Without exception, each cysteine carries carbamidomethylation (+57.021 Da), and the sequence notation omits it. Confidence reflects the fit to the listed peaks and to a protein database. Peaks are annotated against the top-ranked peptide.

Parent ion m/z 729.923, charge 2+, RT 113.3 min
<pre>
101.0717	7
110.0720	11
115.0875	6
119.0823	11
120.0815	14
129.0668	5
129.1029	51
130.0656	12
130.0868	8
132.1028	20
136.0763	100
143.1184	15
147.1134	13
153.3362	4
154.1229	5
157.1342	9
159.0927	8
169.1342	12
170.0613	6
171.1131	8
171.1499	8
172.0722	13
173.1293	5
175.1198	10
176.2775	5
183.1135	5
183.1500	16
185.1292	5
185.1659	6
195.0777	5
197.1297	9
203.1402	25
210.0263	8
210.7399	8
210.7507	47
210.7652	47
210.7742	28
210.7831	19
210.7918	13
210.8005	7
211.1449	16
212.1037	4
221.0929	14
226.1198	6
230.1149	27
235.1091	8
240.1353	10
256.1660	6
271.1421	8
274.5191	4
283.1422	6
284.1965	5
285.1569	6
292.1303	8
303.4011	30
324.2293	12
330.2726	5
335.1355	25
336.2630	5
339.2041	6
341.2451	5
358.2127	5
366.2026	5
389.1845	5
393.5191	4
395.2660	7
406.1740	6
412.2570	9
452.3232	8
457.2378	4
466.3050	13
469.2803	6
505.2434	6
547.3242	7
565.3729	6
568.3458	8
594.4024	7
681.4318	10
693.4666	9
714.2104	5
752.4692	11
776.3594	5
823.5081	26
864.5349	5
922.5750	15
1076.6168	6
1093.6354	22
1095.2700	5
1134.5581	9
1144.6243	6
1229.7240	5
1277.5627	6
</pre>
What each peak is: 132.1028: y1 +L, 203.1402: y2 +A, 366.2026: y3 +Y, 1229.7240: y12, 230.1149: b2 +TQ, 358.2127: b3 +K, 568.3458: b5 +PI, 681.4318: b6 +I, 752.4692: b7 +A, 823.5081: b8 +A, 412.2570: b8²⁺, 922.5750: b9 +V, 1093.6354: b11 +NG, 547.3242: b11²⁺, 185.1292: y2-H2O, 212.1037: b2-H2O, 1076.6168: b11-NH3, 256.1660: int IAA, 271.1421: int VNG, 285.1569: int AVN, 292.1303: int GYA, 324.2293: int PII, 335.1355: int NGY, 395.2660: int PIIA, 406.1740: int NGYA, 452.3232: int KPII, 466.3050: int PIIAA, 565.3729: int PIIAAV, 101.0717: imm. Q, 136.0763: imm. Y
Peptide call: TQKPIIAAVNGYAL
Chance of being right: 99%
PTMs: none
Calculated monoisotopic mass: 1457.8242 Da
Explained intensity: 39%
Backbone bonds with an ion: 10 of 13
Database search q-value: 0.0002
Protein: Probable enoyl-CoA hydratase, mitochondrial (Echs1, Q7JR58)
Protein positions: 131-144
Protein's organism: Drosophila melanogaster
Observed mass: 1457.831 Da

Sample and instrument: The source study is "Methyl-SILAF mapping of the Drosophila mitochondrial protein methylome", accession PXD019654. Sampled organism(s): Drosophila melanogaster. Proteins were subjected to digestion with trypsin. Dissociation method: HCD.